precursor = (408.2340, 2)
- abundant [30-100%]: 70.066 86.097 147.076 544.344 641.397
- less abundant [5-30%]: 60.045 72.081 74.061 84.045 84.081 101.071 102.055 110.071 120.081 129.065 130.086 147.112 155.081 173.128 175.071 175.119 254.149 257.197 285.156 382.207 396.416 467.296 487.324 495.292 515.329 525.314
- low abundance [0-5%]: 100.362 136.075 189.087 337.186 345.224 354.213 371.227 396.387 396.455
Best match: SSPGVQLK (near certain)
Modifications: none | Chemical formula: C35H62N10O12 | Monoisotopic mass: 814.4549 Da | Protein: HSac2 domain-containing protein (G4VTM0) | Residues: 136-143 | Order taken from the database: V5-L7
Ions assigned: y6 (641.397), immonium P (70.066), y5 (544.344), immonium L/I (86.097), a2 (147.076), int PGVQ (382.207), b2 (175.071), immonium Q-17 (84.045), immonium K-17 (84.081), a1 (60.045), y1 (147.112), y4 (487.324), int GVQ (285.156), y1-17 (130.086), int PG (155.081), immonium V (72.081), int PGVQL (495.292), immonium Q (101.071), int PGV (254.149), y3-17 (371.227)

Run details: Sample source (organism): Schistosoma mansoni. Experimental condition: material: esophageal fragment of adult worm; time: adult, 45 days after mouse infection. Proteolysis was carried out with trypsin. Tandem mass spectra were obtained on Q Exactive HF.